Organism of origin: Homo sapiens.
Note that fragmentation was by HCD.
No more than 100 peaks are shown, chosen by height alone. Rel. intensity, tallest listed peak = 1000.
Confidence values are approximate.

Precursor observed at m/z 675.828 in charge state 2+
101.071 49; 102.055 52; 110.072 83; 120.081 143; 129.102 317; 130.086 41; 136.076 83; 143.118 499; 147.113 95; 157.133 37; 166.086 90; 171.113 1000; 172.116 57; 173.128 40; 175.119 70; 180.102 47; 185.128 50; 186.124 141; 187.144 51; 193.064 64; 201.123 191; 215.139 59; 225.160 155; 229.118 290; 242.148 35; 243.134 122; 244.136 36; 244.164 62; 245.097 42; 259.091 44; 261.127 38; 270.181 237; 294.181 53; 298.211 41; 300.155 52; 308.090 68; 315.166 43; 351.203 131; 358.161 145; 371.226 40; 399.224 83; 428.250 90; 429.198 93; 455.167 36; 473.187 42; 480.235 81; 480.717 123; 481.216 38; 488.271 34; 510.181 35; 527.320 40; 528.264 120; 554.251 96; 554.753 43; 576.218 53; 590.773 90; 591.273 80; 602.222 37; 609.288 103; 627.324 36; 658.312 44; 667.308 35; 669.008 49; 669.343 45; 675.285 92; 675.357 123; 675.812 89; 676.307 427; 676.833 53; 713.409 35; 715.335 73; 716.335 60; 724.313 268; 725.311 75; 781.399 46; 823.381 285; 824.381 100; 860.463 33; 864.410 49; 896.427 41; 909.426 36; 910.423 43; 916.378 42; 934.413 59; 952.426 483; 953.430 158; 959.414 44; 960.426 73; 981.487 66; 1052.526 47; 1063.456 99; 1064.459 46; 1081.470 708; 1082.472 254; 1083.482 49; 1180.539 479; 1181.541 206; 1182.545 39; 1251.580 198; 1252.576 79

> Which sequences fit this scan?
* VAVEEVDEEGKF (99%)

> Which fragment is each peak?
102.055 is imm(E), 120.081 is imm(F), 143.118 is a2+, 166.086 is y1+, 171.113 is b2+, 172.116 is b2+ iso1, 186.124 is GK internal, 201.123 is VE-CO internal, 229.118 is VE internal, 259.091 is EE internal, 270.181 is b3+, 294.181 is y2+, 300.155 is AVE internal, 315.166 is EGK internal, 351.203 is y3+, 358.161 is VEE internal, 371.226 is a4+, 399.224 is b4+, 429.198 is AVEE internal, 473.187 is EEVD internal, 528.264 is b5+, 590.773 is y10++, 591.273 is y10++ iso1, 609.288 is y5+, 667.308 is p-NH3++, 724.313 is y6+, 725.311 is y6+ iso1, 823.381 is y7+, 824.381 is y7+ iso1, 934.413 is y8-H2O+, 952.426 is y8+, 953.430 is y8+ iso1, 1063.456 is y9-H2O+, 1064.459 is y9-H2O+ iso1, 1081.470 is y9+, 1082.472 is y9+ iso1, 1083.482 is y9+ iso2, 1180.539 is y10+, 1181.541 is y10+ iso1, 1182.545 is y10+ iso2, 1251.580 is y11+, 1252.576 is y11+ iso1